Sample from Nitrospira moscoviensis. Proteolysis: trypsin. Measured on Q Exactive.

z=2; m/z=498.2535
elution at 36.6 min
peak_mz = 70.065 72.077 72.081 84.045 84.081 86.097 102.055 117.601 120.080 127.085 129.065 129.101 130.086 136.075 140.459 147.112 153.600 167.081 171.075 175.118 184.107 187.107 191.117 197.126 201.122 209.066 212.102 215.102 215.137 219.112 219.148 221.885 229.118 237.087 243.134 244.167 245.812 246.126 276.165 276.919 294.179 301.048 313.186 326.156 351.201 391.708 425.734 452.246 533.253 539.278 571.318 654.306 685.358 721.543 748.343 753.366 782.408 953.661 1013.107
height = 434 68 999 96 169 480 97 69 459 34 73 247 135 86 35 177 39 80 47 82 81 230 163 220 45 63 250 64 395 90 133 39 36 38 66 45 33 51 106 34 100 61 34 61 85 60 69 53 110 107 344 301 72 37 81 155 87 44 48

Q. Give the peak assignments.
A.
72.08: Imm-V
86.10: Imm-L/I
120.08: Imm-F
215.14: a2
654.31: y6
129.10: y1-H2O
187.11: int. VD-CO
147.11: y1
84.08: Imm-K-NH3
753.37: y7
130.09: y1-NH3
539.28: y5
294.18: y2
102.06: a1
84.05: Imm-E-H2O
351.20: y3
243.13: b2
215.10: int. VD
452.25: y4

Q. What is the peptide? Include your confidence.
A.
  ELVDSTGFK (prob. 99%)

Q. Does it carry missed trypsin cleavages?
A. None present.

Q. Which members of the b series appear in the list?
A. b2.